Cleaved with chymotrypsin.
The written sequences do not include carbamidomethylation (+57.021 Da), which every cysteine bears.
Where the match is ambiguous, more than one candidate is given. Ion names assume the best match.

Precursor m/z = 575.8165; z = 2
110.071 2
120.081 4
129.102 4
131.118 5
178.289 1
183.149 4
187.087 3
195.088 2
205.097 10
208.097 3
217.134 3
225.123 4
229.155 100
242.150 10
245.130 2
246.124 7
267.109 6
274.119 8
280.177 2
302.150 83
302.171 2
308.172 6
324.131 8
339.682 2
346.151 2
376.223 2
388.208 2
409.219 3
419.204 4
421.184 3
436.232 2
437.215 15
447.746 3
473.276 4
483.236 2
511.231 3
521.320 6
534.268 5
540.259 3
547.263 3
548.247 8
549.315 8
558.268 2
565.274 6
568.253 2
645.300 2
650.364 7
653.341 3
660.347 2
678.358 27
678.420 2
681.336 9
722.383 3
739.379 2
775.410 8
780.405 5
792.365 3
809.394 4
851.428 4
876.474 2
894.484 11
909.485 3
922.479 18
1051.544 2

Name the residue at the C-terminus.
L/I, that is, leucine or isoleucine.

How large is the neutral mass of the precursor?
1149.618 Da [(m/z − 1.00728) × 2].

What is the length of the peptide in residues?
It contains 10 residues.

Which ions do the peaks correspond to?
- 229.155: y2
- 376.223: y3
- 473.276: y4
- 739.379: y6
- 909.485: y8
- 242.150: b2
- 549.315: b5
- 678.358: b6
- 339.682: b6^2
- 775.410: b7
- 388.208: b7^2
- 922.479: b8
- 225.123: b2-NH3
- 660.347: b6-H2O
- 521.320: a5
- 650.364: a6
- 894.484: a8
- 195.088: int GH
- 217.134: int PF-CO
- 245.130: int PF
- 267.109: int HE
- 308.172: int LGH
- 324.131: int GHE
- 421.184: int GHEP
- 436.232: int QLGH
- 437.215: int LGHE
- 511.231: int HEPF
- 110.071: imm. H
- 120.081: imm. F

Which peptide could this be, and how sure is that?
IQLGHEPFPL (confident, 99%)

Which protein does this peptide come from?
Mitochondrial carrier (mtch-1, H2KYJ5), residues 44 to 53.

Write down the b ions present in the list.
b2, b5, b6, b7 and b8.